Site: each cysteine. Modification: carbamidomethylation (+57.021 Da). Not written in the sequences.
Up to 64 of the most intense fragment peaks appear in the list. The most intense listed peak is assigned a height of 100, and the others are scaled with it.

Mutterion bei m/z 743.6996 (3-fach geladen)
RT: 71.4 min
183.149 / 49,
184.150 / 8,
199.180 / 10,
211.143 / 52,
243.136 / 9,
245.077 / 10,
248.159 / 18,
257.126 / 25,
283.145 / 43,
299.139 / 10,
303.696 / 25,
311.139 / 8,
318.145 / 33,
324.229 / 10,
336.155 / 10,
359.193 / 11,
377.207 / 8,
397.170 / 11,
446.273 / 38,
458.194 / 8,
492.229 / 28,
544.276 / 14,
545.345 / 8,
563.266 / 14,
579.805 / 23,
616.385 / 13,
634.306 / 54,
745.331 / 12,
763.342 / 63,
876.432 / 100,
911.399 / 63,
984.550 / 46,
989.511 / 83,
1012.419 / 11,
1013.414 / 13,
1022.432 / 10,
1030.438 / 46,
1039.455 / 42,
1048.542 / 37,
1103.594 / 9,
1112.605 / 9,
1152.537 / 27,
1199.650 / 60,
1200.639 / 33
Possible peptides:
#1 AGQSTVDDQQPLIIEAADETK, probability 99%
Modified residues: none | Calculated monoisotopic mass: 2228.0808 Da | Precursor error: -1.7 ppm | Share of listed intensity explained: 58% | Backbone bonds with an ion: 11 of 20 | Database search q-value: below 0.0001 | Source protein: DivIVA domain-containing protein (IGS65_005155, A0AAX1K0I7) | Organism: Streptococcus mutans | Observed mass: 2228.077 Da | Order taken from the database: A1-Q3, S4-V6, D7-Q10, P11-L12, T20-K21
Peak identities:
876.43,y8
989.51,y9
763.34,y7
1199.65,y11
634.31,y6
211.14,int. PL
183.15,int. PL-CO
1030.44,b10
492.23,y4
257.13,b3
248.16,y2
544.28,b6
563.27,y5
1013.41,b10-NH3
745.33,y7-H2O
1012.42,b10-H2O
359.19,y3-H2O
324.23,int. PLI
245.08,int. DE
243.14,int. IE
377.21,y3
184.15,int. PL-CO M+1

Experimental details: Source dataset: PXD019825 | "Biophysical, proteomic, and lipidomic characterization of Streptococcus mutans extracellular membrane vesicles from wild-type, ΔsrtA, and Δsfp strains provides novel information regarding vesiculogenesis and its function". Sample source (organism): Streptococcus mutans serotype C. Conditions of this sample: material: cytoplasmic membrane; medium: Terleckyj defined medium; genotype: sfp deletion. The protein sample was treated with trypsin for digestion. Tandem mass spectra were obtained on Q Exactive HF.